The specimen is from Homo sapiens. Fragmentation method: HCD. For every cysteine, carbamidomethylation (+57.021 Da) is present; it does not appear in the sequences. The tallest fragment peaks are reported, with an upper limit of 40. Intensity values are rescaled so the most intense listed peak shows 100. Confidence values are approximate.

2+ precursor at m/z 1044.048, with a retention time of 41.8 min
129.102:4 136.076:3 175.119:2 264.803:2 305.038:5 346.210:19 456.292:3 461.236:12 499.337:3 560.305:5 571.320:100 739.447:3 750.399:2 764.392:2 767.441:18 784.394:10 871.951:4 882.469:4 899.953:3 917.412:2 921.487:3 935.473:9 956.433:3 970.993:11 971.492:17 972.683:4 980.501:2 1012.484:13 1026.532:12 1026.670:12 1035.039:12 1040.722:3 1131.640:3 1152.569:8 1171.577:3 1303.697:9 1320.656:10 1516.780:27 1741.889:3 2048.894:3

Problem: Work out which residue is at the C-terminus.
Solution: Lysine, i.e. K.

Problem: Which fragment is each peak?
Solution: 346.210 y4, 461.236 y5, 560.305 y6, 784.394 y8, 956.433 y10, 1152.569 y12, 1320.656 y14, 1516.780 y16, 456.292 b4, 571.320 b5, 767.441 b7, 1131.640 b11, 1303.697 b13, 764.392 b15²⁺, 1741.889 b17, 899.953 b18²⁺, 935.473 b19²⁺, 970.993 b20²⁺, 129.102 y1-H2O, 739.447 a7, 1035.039 precursor-H2O²⁺, 971.492 b20²⁺ iso1

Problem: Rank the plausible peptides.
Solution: RSVIDPVPAPVGDSHVDGAAK
ID confidence: 99%
Alternative assignments: nothing close

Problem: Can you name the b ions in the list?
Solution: b4, b5, b7, b11, b13, b15, b17, b18, b19 and b20.

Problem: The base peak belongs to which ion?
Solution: m/z 571.320 is b5: the first 5 residues (RSVID), charge 1+.